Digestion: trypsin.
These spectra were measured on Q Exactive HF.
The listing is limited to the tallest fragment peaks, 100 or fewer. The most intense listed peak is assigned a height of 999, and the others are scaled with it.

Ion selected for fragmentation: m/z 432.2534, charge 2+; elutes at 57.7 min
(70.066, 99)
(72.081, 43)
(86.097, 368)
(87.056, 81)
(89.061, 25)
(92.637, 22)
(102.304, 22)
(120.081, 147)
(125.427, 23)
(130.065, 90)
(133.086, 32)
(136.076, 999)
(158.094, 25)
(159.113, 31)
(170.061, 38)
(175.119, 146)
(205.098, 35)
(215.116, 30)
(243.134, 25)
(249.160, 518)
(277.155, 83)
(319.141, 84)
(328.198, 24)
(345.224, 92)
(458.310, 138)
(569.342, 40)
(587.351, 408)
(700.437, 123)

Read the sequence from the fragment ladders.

The precursor, m/z 432.2534 with charge state 2+, has neutral mass 862.492 Da.

y series read C-terminus first; origin at water plus a proton (19.018):
y1 175.119: +156.101 = R
y3 345.224: +170.105 = possibly A + V, or G + L/I
y4 458.310: +113.086 = L/I
y5 587.351: +129.041 = E
y6 700.437: +113.086 = L/I
Intact peptide (MH+) less the final y ion: 163.06 = Y

Putting the steps together: YLEL[170.105 Da]R. This is not a full sequence. Mass does not tell L from I, so L stands for either.

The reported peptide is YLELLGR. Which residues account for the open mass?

The gap of 170.105 is LG, calculated 170.106.
Total: 862.491 Da calculated, 862.492 Da from the precursor.

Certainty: 0.99
Peak identities: imm. L/I = 86.10, imm. Y = 136.08, y1-17 = 158.09, y1 = 175.12, y2-17 = 215.12, int(LE) = 243.13, a2 = 249.16, b2 = 277.16, y3-17 = 328.20, y3 = 345.22, y4 = 458.31, y5-18 = 569.34, y5 = 587.35, y6 = 700.44